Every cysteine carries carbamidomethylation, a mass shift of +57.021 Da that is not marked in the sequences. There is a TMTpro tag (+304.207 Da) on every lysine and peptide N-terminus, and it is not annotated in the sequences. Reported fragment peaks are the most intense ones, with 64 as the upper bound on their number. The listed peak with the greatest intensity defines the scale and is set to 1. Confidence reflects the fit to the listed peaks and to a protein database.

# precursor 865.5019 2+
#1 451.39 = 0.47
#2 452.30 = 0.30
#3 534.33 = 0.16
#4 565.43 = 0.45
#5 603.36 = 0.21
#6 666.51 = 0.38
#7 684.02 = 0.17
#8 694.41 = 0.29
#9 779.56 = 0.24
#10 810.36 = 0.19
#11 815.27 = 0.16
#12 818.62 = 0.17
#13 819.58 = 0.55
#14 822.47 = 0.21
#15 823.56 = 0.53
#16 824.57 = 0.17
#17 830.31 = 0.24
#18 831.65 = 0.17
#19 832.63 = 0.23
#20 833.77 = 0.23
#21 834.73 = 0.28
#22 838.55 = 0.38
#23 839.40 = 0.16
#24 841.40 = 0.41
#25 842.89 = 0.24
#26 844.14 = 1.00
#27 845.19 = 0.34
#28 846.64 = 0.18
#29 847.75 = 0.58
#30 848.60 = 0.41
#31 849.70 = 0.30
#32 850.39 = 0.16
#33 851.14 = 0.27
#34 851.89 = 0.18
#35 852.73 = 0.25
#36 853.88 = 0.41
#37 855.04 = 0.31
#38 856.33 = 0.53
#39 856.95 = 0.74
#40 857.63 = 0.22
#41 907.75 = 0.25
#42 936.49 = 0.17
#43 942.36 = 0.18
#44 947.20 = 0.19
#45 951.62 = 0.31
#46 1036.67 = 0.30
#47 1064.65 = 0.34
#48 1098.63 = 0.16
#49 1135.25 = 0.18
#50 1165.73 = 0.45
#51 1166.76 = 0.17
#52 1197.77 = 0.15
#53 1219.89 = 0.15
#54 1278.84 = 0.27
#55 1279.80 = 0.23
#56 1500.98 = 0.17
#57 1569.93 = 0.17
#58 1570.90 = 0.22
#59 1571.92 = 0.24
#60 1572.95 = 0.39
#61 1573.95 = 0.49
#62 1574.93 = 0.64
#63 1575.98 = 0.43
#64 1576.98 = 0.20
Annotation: y1 +K at 451.39; y4 +LTN at 779.56; y5 +Q at 907.75; y6 +E at 1036.67; y7 +E at 1165.73; y8 +I at 1278.84; b3 +FIE at 694.41; b4 +E at 823.56; b5 +Q at 951.62; b6 +L at 1064.65; y2 or b2 at 565.43; y3 or a3 at 666.51; p-18(2+) at 856.95; b4 M+1 at 824.57; y7 M+1 at 1166.76
Likeliest peptide: FIEEQLTNK
Probability: 99%
Modified residues: only the fixed ones
Theoretical neutral mass: 1728.9907 Da
Intensity explained: 28%
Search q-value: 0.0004
Organism: Homo sapiens
Precursor neutral mass: 1728.989 Da

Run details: Source organism: Homo sapiens. Conditions of this sample: strain: HEK293A; material: cells; extract: streptavidin pulldown of biotinylated proteins; multiplexed conditions: Galphaq(Q209L)-TurboID, Galphaq(wild type)-TurboID, TurboID-CaaX control. Protein digestion was performed with trypsin. The peptide ions were fragmented by CID; the mass spectrometer was Orbitrap Fusion. Fragments were measured at unit resolution, so match them within 0.5 m/z.